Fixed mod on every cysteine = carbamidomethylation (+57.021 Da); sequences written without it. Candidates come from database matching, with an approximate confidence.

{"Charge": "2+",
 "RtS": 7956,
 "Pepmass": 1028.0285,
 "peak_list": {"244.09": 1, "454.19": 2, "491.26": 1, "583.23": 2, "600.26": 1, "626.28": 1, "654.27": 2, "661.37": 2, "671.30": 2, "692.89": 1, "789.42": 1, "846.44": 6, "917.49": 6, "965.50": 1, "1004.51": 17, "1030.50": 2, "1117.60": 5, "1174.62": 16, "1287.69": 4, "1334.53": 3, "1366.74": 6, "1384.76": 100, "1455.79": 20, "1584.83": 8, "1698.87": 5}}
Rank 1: S(+27.99)GALNEAPLGLSAGGAGISAASR
ID confidence: leaning, 70%
Could also be: (+27.99)-SGALNEAPLGLSAGGAGISAASR, doubtful, 10%
Localization is not certain.
Neutral mass: 2054.042 Da
Ion assignments, taking the likeliest candidate: y5 = 491.26 | y7 = 661.37 | y9 = 789.42 | y10 = 846.44 | y11 = 917.49 | y12 = 1004.51 | y13 = 1117.60 | y14 = 1174.62 | y15 = 1287.69 | y16 = 1384.76 | y16^2+ = 692.89 | y17 = 1455.79 | y18 = 1584.83 | y19 = 1698.87 | b3 = 244.09 | b6 = 600.26 | b7 = 671.30 | y16-H2O = 1366.74 | b5-NH3 = 454.19 | b6-NH3 = 583.23 | b7-NH3 = 654.27

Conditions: Species in the dataset: Homo sapiens and Toxoplasma gondii RH. Experimental condition: strain: RH AP2XII-1 mAID / AP2XI-2 mAID; material: infected human foreskin fibroblast cells; genotype: AP2XII-1 and AP2XI-2 conditional double knockdown (auxin-inducible degron); treatment: indole-3-acetic acid (AP2 depletion); time: 48 h; medium: DMEM with 10% fetal bovine serum. Cleavage enzyme: trypsin. The instrument in this experiment was Q Exactive HF.